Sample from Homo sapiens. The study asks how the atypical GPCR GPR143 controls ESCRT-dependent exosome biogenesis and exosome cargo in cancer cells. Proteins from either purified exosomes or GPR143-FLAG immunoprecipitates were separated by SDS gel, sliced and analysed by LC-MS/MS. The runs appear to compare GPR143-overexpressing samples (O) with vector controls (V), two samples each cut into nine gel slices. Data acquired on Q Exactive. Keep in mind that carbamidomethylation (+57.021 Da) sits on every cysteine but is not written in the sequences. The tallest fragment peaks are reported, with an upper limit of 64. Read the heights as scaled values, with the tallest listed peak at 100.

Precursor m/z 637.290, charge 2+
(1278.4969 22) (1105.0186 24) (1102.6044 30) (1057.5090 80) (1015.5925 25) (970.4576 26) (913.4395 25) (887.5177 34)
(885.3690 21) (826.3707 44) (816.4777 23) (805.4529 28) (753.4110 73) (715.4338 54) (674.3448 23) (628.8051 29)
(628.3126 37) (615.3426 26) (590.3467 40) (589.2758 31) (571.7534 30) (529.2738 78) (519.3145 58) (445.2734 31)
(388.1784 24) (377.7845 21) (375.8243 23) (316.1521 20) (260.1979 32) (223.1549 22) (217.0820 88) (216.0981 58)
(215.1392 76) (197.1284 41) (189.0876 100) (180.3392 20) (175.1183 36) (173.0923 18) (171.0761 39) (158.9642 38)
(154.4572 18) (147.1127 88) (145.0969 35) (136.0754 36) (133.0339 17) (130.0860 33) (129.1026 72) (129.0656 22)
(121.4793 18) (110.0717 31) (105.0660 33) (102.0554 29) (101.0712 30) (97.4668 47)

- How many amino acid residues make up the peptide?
  It has 12 residues.

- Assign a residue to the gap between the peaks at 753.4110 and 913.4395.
  The step is 160.0285; cysteine (C) with carbamidomethylation has residue mass 160.0306 and matches it.

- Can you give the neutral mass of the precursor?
  In daltons, 1272.565, from (m/z − 1.00728) × 2.

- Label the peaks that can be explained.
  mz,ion
147.1127,y1
260.1979,y2
519.3145,y5
590.3467,y6
753.4110,y7
913.4395,y8
970.4576,y9
1057.5090,y10
217.0820,b2
129.1026,y1-18
130.0860,y1-17
189.0876,a2
136.0754,Y immonium

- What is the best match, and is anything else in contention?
  TDSGCYATTGLK (0.99)